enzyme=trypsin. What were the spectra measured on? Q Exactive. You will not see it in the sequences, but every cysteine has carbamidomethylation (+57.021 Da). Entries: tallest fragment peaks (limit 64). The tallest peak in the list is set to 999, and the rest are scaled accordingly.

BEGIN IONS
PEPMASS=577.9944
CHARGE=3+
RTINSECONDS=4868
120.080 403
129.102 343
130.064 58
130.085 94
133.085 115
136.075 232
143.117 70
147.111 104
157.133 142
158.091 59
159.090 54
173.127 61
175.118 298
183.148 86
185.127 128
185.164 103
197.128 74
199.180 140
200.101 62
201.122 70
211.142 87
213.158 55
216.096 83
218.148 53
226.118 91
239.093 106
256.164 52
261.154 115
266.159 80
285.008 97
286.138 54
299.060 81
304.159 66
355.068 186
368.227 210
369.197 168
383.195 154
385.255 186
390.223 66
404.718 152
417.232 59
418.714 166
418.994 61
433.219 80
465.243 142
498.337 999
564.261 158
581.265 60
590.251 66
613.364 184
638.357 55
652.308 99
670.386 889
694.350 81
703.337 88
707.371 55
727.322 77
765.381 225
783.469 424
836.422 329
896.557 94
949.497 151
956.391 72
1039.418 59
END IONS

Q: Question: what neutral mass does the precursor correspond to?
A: 1730.961 Da, i.e. (m/z − 1.00728) × 3.

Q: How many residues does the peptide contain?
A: Residues: 16.

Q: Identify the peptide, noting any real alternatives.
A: HKGEELAALLGDLPIR (confidence 99%)

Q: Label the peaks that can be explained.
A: 175.118: y1+ +R; 385.255: y3+ +PI; 498.337: y4+ +L; 613.364: y5+ +D; 670.386: y6+ +G; 783.469: y7+ +L; 896.557: y8+ +L; 266.159: b2+ +HK; 581.265: b5+ +GEE; 694.350: b6+ +L; 765.381: b7+ +A; 383.195: b7++; 836.422: b8+ +A; 418.714: b8++; 949.497: b9+ +L; 158.091: y1-NH3+; 368.227: y3-NH3+; 157.133: int(LA-CO); 183.148: int(LP-CO); 185.127: int(LA); 211.142: int(LP); 256.164: int(LAA); 286.138: int(LGD)
Further peaks fit a co-eluting peptide: RFEMYNDTVLGFNK, charge 3, m/z 578.61; its peaks: 147.111: y1+; 261.154: y2+; 433.219: b3+; 465.243: y4+; 564.261: b4+; 727.322: b5+; 956.391: b7+